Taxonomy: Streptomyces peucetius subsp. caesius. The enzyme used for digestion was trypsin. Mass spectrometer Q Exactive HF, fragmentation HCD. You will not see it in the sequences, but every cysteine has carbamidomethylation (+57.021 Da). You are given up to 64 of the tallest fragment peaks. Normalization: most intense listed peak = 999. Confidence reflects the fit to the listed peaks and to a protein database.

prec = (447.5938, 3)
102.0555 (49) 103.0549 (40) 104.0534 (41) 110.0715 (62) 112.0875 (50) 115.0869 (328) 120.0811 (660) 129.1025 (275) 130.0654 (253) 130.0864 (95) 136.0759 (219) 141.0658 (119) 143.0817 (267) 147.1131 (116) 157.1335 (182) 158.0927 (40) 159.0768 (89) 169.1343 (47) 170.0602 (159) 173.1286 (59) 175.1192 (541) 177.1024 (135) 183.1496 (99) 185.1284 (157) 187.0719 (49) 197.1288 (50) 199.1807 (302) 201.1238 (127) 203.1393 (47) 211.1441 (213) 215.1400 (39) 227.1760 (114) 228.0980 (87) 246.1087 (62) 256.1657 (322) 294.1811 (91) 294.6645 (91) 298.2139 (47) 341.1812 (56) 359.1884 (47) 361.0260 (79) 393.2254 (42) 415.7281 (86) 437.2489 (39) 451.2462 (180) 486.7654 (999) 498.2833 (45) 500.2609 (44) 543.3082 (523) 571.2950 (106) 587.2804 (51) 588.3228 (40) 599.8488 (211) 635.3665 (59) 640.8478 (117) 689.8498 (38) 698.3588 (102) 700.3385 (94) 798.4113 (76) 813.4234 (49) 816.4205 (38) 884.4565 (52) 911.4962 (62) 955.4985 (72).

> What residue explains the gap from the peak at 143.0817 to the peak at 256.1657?
Subtraction gives 113.0840, which matches the residue mass of leucine or isoleucine (L/I) (113.0841).

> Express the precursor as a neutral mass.
Evaluating 3 × (m/z − 1.00728) gives 1339.760 Da.

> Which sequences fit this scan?
AALIAALEAARDR (0.99)

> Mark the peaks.
y_1 (175.1192), y_5 (588.3228), y_5++ (294.6645), y_6++ (359.1884), y_7++ (415.7281), y_8++ (451.2462), y_9++ (486.7654), y_10++ (543.3082), y_11++ (599.8488), y_12++ (635.3665), b_2 (143.0817), b_3 (256.1657), y_1-NH3 (158.0927), y_4-NH3 (500.2609), y_5-NH3 (571.2950), y_6-NH3 (700.3385), y_7-NH3 (813.4234), y_8-NH3 (884.4565), y_9-NH3 (955.4985), a_2 (115.0869), int AL-CO (157.1335), int AL (185.1284), int LI-CO (199.1807), int LI (227.1760), int ALI (298.2139), Imm-E (102.0555), Imm-R-NH3 (112.0875)

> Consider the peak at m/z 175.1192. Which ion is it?
mz=175.1192; ion=y_1; description=the last residue (R), charge 1+

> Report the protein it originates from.
Pyrroline-5-carboxylate reductase (proC, A0ABY6ID31), residues 248 to 260.

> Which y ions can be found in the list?
y1, y5, y6, y7, y8, y9, y10, y11 and y12.

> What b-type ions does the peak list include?
b2 and b3.